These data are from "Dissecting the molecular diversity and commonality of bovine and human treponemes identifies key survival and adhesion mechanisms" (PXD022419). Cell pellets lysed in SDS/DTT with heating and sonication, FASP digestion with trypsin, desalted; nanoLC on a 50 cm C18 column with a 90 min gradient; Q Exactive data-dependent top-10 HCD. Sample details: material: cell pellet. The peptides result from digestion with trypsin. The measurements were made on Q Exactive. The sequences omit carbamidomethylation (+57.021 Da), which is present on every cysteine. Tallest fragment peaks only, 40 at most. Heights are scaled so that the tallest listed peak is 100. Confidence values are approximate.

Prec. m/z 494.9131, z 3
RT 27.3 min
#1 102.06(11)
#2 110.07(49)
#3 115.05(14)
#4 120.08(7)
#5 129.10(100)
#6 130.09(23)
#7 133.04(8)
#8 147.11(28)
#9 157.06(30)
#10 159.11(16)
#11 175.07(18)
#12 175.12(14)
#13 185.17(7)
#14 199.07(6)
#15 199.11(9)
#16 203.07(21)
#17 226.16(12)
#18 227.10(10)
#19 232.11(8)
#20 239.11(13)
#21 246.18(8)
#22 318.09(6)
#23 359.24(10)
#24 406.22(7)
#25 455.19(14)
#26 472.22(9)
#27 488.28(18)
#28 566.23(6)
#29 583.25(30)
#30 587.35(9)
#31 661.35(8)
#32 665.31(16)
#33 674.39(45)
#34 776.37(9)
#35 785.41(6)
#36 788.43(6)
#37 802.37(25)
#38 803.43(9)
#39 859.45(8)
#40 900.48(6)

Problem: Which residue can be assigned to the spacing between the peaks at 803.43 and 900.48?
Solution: It works out to 97.05, which fits proline (P) (residue mass 97.05).

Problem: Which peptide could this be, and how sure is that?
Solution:
1. HTTDQPESVEALR [confident, 99%]

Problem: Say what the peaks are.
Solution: imm. H = 110.07, y6 = 674.39, b5 = 583.25, y4 = 488.28, y1 = 175.12, b4 = 455.19, b2 = 239.11, imm. E = 102.06, y3 = 359.24, y5 = 587.35, y7 = 803.43, b5-17 = 566.23, y8 = 900.48, y7-18 = 785.41

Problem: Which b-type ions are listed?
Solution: b2, b4 and b5.

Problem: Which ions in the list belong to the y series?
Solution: y1, y3, y4, y5, y6, y7 and y8.

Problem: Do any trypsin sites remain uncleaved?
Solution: No missed cleavages.

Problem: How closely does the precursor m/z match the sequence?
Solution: The calculated value is m/z 494.9110, and the resulting error is +4.3 ppm.